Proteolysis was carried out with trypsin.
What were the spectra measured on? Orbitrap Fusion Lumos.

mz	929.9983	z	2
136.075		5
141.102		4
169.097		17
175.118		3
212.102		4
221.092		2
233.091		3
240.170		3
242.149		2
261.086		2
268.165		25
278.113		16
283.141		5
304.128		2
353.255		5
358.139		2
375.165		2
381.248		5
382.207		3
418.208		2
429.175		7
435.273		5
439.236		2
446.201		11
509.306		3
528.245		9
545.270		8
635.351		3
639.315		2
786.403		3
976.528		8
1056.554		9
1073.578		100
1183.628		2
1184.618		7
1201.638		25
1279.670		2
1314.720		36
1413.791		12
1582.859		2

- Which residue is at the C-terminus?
  That is arginine (R).

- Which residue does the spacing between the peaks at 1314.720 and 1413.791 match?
  The spacing comes out at 99.071. That corresponds to valine (V), residue mass 99.068.

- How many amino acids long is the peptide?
  The peptide is 16 residues long.

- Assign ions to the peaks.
  175.118 [y1] | 435.273 [y3] | 635.351 [y5] | 976.528 [y8] | 1073.578 [y9] | 1201.638 [y10] | 1314.720 [y11] | 1413.791 [y12] | 278.113 [b2] | 375.165 [b3] | 446.201 [b4] | 545.270 [b5] | 1056.554 [y9-NH3] | 1183.628 [y10-H2O] | 1184.618 [y10-NH3] | 261.086 [b2-NH3] | 358.139 [b3-NH3] | 429.175 [b4-NH3] | 528.245 [b5-NH3] | 418.208 [a4] | 141.102 [int PA-CO] | 169.097 [int PA] | 212.102 [int NP] | 242.149 [int IQ] | 268.165 [int PAV] | 283.141 [int NPA] | 381.248 [int PAVI] | 382.207 [int NPAV] | 439.236 [int PPMI] | 509.306 [int PAVIQ] | 639.315 [int PPMIAE] | 136.075 [immonium Y]

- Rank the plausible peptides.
  YNPAVIQPPMIAEFIR - secure, 99%

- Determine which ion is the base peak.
  m/z 1073.578 is y9: the last 9 residues (PPMIAEFIR), charge 1+.

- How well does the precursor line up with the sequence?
  theoretical_mz=929.9978; error=+0.5 ppm.